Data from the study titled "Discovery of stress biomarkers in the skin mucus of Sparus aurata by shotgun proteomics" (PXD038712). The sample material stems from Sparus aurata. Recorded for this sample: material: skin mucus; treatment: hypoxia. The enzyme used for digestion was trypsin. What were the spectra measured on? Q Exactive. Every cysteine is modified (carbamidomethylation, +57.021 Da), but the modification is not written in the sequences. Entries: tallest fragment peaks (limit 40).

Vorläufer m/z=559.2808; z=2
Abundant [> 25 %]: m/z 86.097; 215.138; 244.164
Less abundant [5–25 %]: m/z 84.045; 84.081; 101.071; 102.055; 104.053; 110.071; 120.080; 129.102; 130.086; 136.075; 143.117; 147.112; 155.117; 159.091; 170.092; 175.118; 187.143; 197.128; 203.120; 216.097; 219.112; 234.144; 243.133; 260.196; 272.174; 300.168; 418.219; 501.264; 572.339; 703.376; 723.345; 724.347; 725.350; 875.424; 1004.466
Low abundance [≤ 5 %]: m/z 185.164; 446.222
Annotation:
147.112	y1 +K
244.164	y2 +P
572.339	y6
703.376	y7 +M
875.424	y9 +GD
1004.466	y10 +E
243.133	b2 +LE
129.102	y1-H2O
130.086	y1-NH3
215.138	a2
216.097	int(GAS)
84.045	immonium E-H2O
84.081	immonium K-NH3
86.097	immonium L/I
102.055	immonium E
104.053	immonium M
Proposed peptide: LEGDMGASLPK
Match probability: 99%
Molecular formula: C47H80N12O17S | Share of listed intensity explained: 62% | Backbone bonds with an ion: 6 of 10 | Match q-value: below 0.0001 | Protein's organism: Sparus aurata | Observed mass: 1116.547 Da